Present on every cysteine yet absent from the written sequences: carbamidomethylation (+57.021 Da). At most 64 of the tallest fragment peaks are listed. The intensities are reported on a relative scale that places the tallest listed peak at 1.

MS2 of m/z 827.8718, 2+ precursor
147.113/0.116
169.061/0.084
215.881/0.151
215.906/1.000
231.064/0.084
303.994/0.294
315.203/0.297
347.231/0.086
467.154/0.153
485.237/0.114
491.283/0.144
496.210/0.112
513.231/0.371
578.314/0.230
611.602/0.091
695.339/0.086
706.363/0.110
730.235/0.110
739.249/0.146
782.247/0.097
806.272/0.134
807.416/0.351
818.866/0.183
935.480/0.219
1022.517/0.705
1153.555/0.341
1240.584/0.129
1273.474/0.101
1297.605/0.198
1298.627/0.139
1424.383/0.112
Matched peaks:
m/z 147.113: y1 +K
m/z 347.231: y3 +TV
m/z 491.283: y5 +GS
m/z 578.314: y6 +S
m/z 706.363: y7 +Q
m/z 807.416: y8 +T
m/z 935.480: y9 +Q
m/z 1022.517: y10 +S
m/z 1153.555: y11 +M
m/z 1240.584: y12 +S
m/z 1297.605: y13 +G
m/z 169.061: b2-17
m/z 818.866: p-18^2+
Sequence: ANGDGSMSQTQSGSTVK
Assignment confidence: very high, 99%
Other contenders: n/a
Modified residues: none; Elemental formula: C63H107N21O29S; Calculated monoisotopic mass: 1653.7264 Da; Mass error: +1.6 ppm; Backbone bonds with an ion: 11 of 16; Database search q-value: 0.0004; Organism: Achromobacter lyticus; Peptide ends: one end was not made by the enzyme; Order not fixed by the main ion series: A1-D4, G13-S14, T15-V16

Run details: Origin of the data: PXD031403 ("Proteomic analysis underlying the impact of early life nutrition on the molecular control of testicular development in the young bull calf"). The sample comes from Bos taurus. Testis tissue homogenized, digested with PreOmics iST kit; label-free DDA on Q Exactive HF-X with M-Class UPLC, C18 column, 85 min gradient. The sample: material: testes parenchyma. Proteins were cut into peptides with trypsin. Fragmentation by HCD.